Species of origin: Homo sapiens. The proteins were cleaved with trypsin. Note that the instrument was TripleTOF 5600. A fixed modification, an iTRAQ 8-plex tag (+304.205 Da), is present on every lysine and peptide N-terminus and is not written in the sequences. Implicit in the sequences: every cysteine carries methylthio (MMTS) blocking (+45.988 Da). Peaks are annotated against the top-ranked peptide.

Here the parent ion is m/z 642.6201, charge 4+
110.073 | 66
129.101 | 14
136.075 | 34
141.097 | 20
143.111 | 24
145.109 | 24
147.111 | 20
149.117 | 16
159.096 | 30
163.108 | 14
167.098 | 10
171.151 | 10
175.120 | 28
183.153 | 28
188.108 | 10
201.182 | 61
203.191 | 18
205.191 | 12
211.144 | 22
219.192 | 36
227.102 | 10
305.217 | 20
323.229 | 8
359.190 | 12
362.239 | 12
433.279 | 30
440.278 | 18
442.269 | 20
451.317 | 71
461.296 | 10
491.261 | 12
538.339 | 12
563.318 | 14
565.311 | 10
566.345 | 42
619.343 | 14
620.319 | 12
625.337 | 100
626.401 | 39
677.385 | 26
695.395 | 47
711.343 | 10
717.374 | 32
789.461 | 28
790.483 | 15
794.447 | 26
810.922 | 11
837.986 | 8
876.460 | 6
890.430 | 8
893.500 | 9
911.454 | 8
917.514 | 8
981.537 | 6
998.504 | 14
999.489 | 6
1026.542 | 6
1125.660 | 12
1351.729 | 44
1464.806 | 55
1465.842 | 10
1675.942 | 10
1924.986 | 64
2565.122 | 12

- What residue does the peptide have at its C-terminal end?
  Lysine [K].

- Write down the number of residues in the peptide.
  Length: 17 residues.

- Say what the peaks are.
  m/z 451.32: y1
m/z 566.35: y2
m/z 695.40: y3
m/z 794.45: y4
m/z 362.24: b1
m/z 563.32: b7^2
m/z 1351.73: b9
m/z 1464.81: b10
m/z 837.99: b12^2
m/z 677.39: y3-H2O
m/z 110.07: immonium H

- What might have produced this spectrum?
  * GHRIEEVPELPLVVEDK - very strong

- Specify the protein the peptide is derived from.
  Large ribosomal subunit protein uL4 (RPL4, P36578), residues 141 to 157.